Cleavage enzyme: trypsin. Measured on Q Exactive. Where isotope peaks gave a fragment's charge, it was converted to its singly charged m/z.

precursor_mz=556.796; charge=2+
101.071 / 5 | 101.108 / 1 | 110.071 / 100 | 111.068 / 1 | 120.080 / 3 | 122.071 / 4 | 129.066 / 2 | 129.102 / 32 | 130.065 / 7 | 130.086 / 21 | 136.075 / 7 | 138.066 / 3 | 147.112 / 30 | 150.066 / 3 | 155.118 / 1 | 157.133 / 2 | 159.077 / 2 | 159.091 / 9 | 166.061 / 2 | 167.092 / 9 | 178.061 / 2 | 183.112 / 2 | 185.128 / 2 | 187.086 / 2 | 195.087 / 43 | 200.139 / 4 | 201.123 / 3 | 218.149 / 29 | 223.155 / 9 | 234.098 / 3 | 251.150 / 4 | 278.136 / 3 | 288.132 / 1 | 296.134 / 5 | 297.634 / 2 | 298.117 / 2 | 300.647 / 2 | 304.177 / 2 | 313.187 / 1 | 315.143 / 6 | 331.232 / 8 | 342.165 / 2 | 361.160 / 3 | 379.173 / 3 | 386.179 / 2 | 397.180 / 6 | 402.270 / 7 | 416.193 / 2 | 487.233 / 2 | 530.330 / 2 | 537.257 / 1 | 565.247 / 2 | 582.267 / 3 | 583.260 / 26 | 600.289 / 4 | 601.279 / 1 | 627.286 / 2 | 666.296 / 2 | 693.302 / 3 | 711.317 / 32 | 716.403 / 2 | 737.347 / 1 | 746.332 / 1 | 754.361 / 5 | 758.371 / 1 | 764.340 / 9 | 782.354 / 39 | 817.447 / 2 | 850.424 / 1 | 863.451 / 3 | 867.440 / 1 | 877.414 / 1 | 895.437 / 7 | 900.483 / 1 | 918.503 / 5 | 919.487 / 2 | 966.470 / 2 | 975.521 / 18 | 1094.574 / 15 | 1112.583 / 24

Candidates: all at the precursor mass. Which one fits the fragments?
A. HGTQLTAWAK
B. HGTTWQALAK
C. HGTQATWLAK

Pick B, HGTTWQALAK.

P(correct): 0.99
Marked peaks: 147.11 [y1], 218.15 [y2], 331.23 [y3], 402.27 [y4], 530.33 [y5], 716.40 [y6], 817.45 [y7], 918.50 [y8], 975.52 [y9], 195.09 [b2], 296.13 [b3], 397.18 [b4], 583.26 [b5], 711.32 [b6], 782.35 [b7], 895.44 [b8], 966.47 [b9], 129.10 [y1-18], 130.09 [y1-17], 200.14 [y2-18], 201.12 [y2-17], 900.48 [y8-18], 379.17 [b4-18], 565.25 [b5-18], 693.30 [b6-18], 764.34 [b7-18], 167.09 [a2], 754.36 [a7], 867.44 [a8], 1112.58 [parent], 157.13 [internal-AL-28], 159.08 [internal-GT], 185.13 [internal-AL], 288.13 [internal-TW], 313.19 [internal-QAL], 315.14 [internal-WQ], 386.18 [internal-WQA], 416.19 [internal-TWQ], 101.07 [Q immonium], 101.11 [K immonium], 110.07 [H immonium], 159.09 [W immonium]